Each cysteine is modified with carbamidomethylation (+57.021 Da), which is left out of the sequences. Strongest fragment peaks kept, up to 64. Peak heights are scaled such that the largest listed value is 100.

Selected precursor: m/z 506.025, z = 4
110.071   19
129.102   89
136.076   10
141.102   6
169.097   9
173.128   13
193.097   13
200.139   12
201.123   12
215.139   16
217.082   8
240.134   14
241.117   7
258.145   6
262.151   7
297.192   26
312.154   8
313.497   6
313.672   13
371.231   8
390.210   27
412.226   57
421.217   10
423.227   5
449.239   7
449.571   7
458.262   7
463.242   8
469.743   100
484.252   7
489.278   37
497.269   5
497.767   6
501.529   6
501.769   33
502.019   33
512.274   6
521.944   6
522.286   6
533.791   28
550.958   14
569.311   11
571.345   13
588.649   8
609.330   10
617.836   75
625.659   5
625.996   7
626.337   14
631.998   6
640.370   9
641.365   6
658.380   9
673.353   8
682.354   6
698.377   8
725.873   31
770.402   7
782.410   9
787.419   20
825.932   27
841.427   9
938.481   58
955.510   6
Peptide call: KEISLSEPAKPGSAHVQSR
How sure: 99%
Modifications: none
Molecular formula: C86H145N27O29
Theoretical neutral mass: 2020.0702 Da
Bond coverage: 14 of 18
Order not shown by the fragments: K1-E2, G12-A14, S18-R19
Peak annotations:
imm(H) 110.07
internal PA-CO 141.10
internal PA 169.10
internal IS-CO 173.13
internal AK 200.14
internal IS 201.12
internal SE 217.08
b2-H2O 240.13
b2-NH3 241.12
b2 258.15
y2 262.15
internal PAK 297.19
y9³⁺ 313.50
y5²⁺ 313.67
b3 371.23
y3 390.21
y12³⁺ 412.23
y8²⁺ 421.22
b4 458.26
y9²⁺ 469.74
y14³⁺ 484.25
y4 489.28
parent-NH3⁴⁺ 501.77
parent-NH3⁴⁺ M+1 502.02
y15³⁺ 521.94
y10²⁺ 533.79
y16³⁺ 550.96
y11²⁺ 569.31
b5 571.35
y17³⁺ 588.65
y12²⁺ 617.84
y5 626.34
b6-H2O 640.37
b6 658.38
y13-H2O²⁺ 673.35
y13²⁺ 682.35
b14²⁺ 698.38
y14²⁺ 725.87
y15²⁺ 782.41
b7 787.42
y16²⁺ 825.93
y8 841.43
y9 938.48
b9 955.51

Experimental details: Sample details: run type: standard. Which fragmentation method? HCD. The sample consists of synthetic peptides.